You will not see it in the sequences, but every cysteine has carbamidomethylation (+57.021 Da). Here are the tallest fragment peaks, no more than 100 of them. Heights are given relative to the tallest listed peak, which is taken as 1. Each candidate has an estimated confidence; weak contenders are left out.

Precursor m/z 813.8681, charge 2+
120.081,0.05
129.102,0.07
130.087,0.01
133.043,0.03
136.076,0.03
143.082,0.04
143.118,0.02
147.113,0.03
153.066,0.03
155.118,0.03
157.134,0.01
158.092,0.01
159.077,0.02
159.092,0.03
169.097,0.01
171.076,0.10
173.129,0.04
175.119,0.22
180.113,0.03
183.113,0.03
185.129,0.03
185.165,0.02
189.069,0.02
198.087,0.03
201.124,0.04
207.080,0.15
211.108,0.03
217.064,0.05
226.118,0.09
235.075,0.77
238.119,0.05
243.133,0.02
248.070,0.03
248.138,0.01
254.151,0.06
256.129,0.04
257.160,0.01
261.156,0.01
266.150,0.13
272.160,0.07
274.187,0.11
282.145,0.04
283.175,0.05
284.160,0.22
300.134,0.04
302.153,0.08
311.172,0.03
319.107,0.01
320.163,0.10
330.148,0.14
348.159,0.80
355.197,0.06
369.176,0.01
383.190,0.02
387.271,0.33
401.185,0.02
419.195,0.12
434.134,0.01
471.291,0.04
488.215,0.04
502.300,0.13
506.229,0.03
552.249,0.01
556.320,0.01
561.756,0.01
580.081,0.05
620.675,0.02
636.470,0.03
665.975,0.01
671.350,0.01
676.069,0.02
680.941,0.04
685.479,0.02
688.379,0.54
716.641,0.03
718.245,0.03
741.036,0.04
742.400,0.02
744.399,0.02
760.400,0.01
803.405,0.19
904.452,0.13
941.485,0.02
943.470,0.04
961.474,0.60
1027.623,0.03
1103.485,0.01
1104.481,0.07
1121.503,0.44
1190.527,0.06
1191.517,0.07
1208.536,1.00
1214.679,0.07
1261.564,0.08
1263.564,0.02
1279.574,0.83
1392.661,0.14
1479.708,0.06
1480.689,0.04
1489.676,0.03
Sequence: M[Oxidation]SLASCGTDWDIVR, firm
Calculated monoisotopic mass: 1625.7178 Da | Error: +2.4 ppm | Matched intensity: 82% | Backbone bonds with an ion: 12 of 13 | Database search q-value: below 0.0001 | Protein: Pre-mRNA-splicing factor ATP-dependent RNA helicase PRP16 (DHX38, Q92620) | Order taken from the database: M1-S2
Annotated peaks:
1208.536 y10
1279.574 y11
348.159 b3
235.075 b2
961.474 y8
688.379 y5
1121.503 y9
387.271 y3
284.160 b3-CH4SO
175.119 y1
803.405 y6
207.080 a2
1392.661 y12
330.148 b3-H2O
502.300 y4
904.452 y7
419.195 b4
274.187 y2
320.163 a3
171.076 b2-CH4SO
1261.564 y11-H2O
272.160 SLA internal
1104.481 y9-NH3
1191.517 y10-NH3
1190.527 y10-H2O
355.197 b4-CH4SO
254.151 SLA-H2O internal
217.064 b2-H2O
488.215 b5-H2O
943.470 y8-H2O
201.124 SL internal
173.129 SL-CO internal
185.129 LA internal
133.043 immonium C(cam)
248.070 SC internal
159.092 immonium W
183.113 SL-H2O internal
506.229 b5
401.185 b4-H2O
159.077 AS internal
434.134 CGTD internal
257.160 y2-NH3
552.249 y9-H2O 2+
158.092 y1-NH3
157.134 LA-CO internal
319.107 ASC internal
671.350 y5-NH3
1103.485 y9-H2O

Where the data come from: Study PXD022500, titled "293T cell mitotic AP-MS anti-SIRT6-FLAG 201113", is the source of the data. The biological material was derived from Homo sapiens. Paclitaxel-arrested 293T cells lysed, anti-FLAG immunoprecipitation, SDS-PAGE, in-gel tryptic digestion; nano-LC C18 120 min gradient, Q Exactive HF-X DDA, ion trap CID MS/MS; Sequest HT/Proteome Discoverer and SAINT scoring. The peptides result from digestion with trypsin. Which fragmentation method? HCD.